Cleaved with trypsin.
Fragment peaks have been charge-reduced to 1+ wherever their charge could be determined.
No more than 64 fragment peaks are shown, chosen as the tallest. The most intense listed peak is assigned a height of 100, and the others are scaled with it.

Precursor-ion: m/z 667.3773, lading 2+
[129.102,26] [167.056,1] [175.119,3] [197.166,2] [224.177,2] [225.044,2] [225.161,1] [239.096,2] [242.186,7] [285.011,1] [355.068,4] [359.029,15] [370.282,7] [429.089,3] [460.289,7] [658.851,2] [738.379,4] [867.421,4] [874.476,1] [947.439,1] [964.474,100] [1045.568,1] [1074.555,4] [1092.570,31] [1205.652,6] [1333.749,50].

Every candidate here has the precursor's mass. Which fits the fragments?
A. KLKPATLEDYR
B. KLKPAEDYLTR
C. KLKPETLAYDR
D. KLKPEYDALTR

D, namely KLKPEYDALTR. The b and y ion matches total 7 for A, 7 for B, 8 for C and 10 for D.

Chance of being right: 99%
Peak labels:
ion	m/z
y1	175.119
b2-H2O	224.177
b2-NH3	225.161
b2	242.186
b3	370.282
y4	460.289
y6	738.379
y7	867.421
b7	874.476
y8	964.474
y9-H2O	1074.555
y9	1092.570
y10	1205.652
precursor	1333.749